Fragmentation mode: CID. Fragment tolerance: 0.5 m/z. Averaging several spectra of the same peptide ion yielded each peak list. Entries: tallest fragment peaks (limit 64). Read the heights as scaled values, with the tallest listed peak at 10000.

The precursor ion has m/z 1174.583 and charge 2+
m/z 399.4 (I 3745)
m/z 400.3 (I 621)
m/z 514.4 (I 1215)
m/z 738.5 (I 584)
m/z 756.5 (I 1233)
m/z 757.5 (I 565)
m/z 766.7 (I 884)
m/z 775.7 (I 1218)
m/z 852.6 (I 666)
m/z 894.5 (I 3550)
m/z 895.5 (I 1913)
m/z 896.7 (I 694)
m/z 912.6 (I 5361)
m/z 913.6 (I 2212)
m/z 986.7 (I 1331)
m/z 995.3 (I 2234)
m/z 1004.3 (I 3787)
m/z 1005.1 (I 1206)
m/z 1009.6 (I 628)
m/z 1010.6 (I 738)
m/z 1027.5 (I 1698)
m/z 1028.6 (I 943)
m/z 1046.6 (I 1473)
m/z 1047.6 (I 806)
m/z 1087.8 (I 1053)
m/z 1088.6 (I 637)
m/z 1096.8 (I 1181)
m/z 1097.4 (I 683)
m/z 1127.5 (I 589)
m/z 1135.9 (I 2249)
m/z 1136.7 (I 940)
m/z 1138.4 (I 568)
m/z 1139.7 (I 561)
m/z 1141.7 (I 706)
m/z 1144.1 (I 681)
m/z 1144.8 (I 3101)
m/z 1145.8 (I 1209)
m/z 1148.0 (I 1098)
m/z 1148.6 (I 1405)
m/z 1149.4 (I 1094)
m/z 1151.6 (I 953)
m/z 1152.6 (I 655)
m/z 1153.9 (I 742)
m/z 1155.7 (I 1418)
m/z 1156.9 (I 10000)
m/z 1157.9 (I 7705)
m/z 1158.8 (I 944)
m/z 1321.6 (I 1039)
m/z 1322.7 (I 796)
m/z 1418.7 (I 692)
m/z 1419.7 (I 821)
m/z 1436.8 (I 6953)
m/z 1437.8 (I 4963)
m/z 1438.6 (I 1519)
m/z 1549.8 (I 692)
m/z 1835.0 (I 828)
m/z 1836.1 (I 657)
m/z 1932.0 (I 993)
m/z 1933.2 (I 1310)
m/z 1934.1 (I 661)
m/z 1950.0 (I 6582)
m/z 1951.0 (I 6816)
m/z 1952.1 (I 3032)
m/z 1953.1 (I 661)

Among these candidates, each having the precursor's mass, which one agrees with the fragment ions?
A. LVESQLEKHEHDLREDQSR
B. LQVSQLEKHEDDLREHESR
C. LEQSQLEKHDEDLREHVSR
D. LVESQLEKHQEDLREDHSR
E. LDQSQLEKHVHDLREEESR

The answer is D. Match counts for b and y ions: 6 for A, 5 for B, 2 for C, 14 for D and 1 for E.

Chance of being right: 0.99
Fragment ions: y3 = 399.4 | y3 M+1 = 400.3 | y4 = 514.4 | y12-H2O++ or b13-H2O++ = 766.7 | y12++ or b13++ = 775.7 | y7-H2O = 894.5 | y7-H2O M+1 = 895.5 | y7 = 912.6 | y7 M+1 = 913.6 | y16-H2O++ = 995.3 | y16++ = 1004.3 | y8-H2O = 1009.6 | y8-NH3 = 1010.6 | y8 = 1027.5 | y8 M+1 = 1028.6 | b9-H2O = 1046.6 | b18++ = 1087.8 | y9-NH3 = 1139.7 | y9 = 1156.9 | y9 M+1 = 1157.9 | b11 = 1321.6 | b11 M+1 = 1322.7 | b12-H2O = 1418.7 | b12-NH3 = 1419.7 | b12 = 1436.8 | b12 M+1 = 1437.8 | b15 = 1835.0 | b15 M+1 = 1836.1 | b16-H2O = 1932.0 | b16-NH3 = 1933.2 | b16-NH3 M+1 = 1934.1 | b16 = 1950.0 | b16 M+1 = 1951.0